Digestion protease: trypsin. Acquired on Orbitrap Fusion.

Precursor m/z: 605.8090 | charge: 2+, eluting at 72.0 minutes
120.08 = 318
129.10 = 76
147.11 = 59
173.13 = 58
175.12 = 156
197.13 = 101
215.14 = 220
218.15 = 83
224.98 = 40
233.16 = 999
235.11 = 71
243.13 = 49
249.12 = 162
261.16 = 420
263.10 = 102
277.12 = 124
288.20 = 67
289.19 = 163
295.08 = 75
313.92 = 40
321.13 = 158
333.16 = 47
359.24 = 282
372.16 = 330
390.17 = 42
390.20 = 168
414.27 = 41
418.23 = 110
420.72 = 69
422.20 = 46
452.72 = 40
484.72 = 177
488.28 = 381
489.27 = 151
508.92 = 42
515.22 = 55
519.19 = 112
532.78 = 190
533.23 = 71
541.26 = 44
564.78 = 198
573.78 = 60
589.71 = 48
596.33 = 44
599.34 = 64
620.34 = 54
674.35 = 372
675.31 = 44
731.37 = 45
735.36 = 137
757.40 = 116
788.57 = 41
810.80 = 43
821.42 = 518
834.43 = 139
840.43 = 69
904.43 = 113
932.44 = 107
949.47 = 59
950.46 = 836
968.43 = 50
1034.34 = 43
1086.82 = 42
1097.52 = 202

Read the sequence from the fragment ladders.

Since the precursor at m/z 605.8090 has charge 2+, its neutral mass is 1209.603 Da.

y series, C-terminal residue first, counted from water plus a proton (19.018):
y1 147.11: +128.09 = K
y2 218.15: +71.04 = A
y3 289.19: +71.04 = A
y4 418.23: +129.04 = E
y5 489.27: +71.04 = A
y7 674.35: +185.08 = a mass that would fit A + N, or G + Q
y8 821.42: +147.07 = F
y9 950.46: +129.04 = E
y10 1097.52: +147.06 = F
Last y ion to whole peptide (MH+): 113.09 = L/I

b-ion series, N-terminus onward, starting at 1.007 (a proton):
b2 261.16: +260.15 = a mass that would fit F + L/I
b3 390.20: +129.04 = E

Sequence with mass gaps: LFEF<gap 185.08>AEAAK. Leu and Ile weigh the same, so both are written L.

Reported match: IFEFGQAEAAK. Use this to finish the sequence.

185.08: GQ, 185.080 by calculation
Whole peptide: calculated 1209.603 Da, measured 1209.603.

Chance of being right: 99%
Matched peaks:
- 120.08: F immonium
- 129.10: y1-H2O
- 147.11: y1
- 218.15: y2
- 233.16: a2
- 249.12: internal FE-CO
- 261.16: b2
- 277.12: internal FE
- 289.19: y3
- 333.16: internal FGQ
- 390.20: b3
- 418.23: y4
- 489.27: y5
- 674.35: y7
- 821.42: y8
- 932.44: y9-H2O
- 950.46: y9
- 1097.52: y10